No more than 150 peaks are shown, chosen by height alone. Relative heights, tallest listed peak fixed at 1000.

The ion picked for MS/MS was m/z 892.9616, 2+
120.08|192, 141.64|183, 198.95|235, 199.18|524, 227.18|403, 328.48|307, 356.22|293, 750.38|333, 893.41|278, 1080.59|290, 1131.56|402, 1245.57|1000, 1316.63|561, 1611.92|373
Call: LLELANSDDLFHLER (highly likely)
Modifications: none
Molecular formula: C79H125N21O26
Mass error: -1.0 ppm
From protein: Eukaryotic translation initiation factor 3 subunit A (LOC113502878, A0A7E5WI27)
Protein positions: 455-469
Species: Trichoplusia ni
Measured neutral mass: 1783.909 Da
Stretches of unproven order: S7-R15
Explained peaks: 120.08 (immonium F), 199.18 (a2), 227.18 (b2), 356.22 (b3), 1131.56 (y9), 1245.57 (y10), 1316.63 (y11)

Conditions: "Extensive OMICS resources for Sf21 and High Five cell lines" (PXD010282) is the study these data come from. Species listed for the study: Spodoptera frugiperda and Trichoplusia ni. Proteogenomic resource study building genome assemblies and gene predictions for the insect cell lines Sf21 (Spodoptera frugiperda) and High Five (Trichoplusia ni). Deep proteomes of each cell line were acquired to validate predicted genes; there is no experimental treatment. Sample details: strain: High Five; material: cells; extract: tryptic peptides, high pH reversed-phase prefractionated; method: MaxQuant Andromeda peak list, HCD FTMS. The proteins had been digested by trypsin. Fragment peaks have been charge-reduced to 1+ wherever their charge could be determined.